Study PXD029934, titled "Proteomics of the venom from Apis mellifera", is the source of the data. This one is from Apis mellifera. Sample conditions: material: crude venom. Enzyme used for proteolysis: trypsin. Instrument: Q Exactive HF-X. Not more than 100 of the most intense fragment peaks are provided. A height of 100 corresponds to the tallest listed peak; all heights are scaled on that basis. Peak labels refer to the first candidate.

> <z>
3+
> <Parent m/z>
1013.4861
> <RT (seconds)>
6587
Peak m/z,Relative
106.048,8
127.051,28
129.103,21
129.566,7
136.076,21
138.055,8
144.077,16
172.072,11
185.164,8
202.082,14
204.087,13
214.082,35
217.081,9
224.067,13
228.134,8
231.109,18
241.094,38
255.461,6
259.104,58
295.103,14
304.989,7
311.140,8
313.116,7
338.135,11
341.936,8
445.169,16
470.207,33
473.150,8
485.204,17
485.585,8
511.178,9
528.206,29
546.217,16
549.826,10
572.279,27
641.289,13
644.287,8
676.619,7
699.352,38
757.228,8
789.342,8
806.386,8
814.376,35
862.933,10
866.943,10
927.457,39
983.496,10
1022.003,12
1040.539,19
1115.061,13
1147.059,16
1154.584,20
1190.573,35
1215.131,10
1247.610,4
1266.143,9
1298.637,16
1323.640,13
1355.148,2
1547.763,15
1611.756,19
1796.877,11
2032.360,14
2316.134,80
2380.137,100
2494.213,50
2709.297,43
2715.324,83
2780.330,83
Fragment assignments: {"y3+": 470.207, "y5+": 699.352, "y6+": 814.376, "y7+": 927.457, "y8+": 1040.539, "y9+": 1154.584, "y12+": 1611.756, "y12++": 806.386, "y14+": 1796.877, "y16++": 1022.003, "y18++": 1147.059, "y19+": 2380.137, "y19++": 1190.573, "y22+": 2709.297, "y22++": 1355.148, "y23+": 2780.330, "b1+": 172.072, "b2+": 259.104, "b4+": 445.169, "b5+": 546.217, "y1-H2O+": 129.103, "y12-CH4SO+": 1547.763, "y18-CH4SO++": 1115.061, "y19-CH4SO+": 2316.134, "b2-H2O+": 241.094, "b3-NH3+": 313.116, "b5-H2O+": 528.206, "b6-H2O+": 641.289, "a1+": 144.077, "a2+": 231.109, "int(DT)": 217.081, "int(NL)": 228.134, "int(YF)": 311.140, "int(SSY)": 338.135, "int(SSYF)": 485.204, "imm(Y)": 136.076}
Ranked matches:
* [Carbamidomethyl]-NSADTISSYFVGKM[Oxidation]YFNLIDTKC[Carbamidomethyl]YK [probable, 90%]
Chemical formula: C136H204N32O43S2
Precursor error: +5.4 ppm
Intensity explained: 66%
Bond coverage: 16 of 24
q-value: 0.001
Order taken from the database: S8-Y9, F10-V11, G12-K13, M14-F16, T21-K22, C23-K25